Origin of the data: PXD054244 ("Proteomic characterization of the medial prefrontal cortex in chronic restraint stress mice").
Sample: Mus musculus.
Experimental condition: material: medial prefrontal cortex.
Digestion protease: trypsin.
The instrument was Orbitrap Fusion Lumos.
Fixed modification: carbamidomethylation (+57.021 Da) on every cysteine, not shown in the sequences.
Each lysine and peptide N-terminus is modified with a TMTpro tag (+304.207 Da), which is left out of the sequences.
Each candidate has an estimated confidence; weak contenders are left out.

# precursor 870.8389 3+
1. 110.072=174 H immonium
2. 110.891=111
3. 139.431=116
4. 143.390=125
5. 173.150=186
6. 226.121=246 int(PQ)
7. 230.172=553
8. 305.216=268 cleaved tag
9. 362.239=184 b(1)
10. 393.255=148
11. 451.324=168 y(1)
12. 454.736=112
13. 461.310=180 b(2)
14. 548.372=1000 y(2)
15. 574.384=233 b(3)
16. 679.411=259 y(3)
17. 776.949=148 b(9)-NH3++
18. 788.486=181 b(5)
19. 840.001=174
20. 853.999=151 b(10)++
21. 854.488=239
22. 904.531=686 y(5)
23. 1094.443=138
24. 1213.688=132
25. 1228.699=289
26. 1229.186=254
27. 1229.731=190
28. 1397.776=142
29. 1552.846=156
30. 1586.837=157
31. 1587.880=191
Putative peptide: GVIVDKDFSHPQMPK
ID confidence: 0.99
Mods: only the fixed ones
Monoisotopic mass: 2609.4821 Da
Error: +4.9 ppm
Neutral mass: 2609.495 Da
Stretches of unproven order: V4-D5, K6-H10, P11-Q12